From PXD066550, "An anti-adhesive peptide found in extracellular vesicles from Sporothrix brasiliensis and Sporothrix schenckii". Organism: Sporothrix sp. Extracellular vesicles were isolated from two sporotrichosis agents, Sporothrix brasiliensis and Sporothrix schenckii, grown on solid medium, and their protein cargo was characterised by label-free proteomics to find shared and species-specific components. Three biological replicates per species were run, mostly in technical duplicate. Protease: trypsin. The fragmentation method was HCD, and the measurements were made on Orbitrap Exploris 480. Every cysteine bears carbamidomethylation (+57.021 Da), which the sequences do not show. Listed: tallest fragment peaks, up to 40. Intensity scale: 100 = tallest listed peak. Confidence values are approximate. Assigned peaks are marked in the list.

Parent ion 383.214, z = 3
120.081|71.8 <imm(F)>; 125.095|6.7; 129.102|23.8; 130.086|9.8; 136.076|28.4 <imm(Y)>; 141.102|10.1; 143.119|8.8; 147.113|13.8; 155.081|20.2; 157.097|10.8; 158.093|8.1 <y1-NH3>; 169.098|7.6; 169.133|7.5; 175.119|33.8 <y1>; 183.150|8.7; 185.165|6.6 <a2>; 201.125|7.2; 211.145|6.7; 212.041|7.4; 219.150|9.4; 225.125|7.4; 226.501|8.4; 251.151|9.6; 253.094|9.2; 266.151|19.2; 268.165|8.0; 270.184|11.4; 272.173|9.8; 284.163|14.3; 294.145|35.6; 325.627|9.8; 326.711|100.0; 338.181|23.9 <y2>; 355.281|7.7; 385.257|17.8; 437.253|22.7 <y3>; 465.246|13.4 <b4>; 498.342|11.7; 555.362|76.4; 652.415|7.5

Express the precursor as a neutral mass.
The m/z less the proton mass (1.00728), all multiplied by 3, is 1146.620 Da.

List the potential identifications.
VLHDVFVYR
Confidence: very strong
Not ruled out: none

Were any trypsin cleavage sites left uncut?
Zero.

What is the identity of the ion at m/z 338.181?
Assignment for m/z 338.181: y2, i.e. the last 2 residues (YR), charge 1+.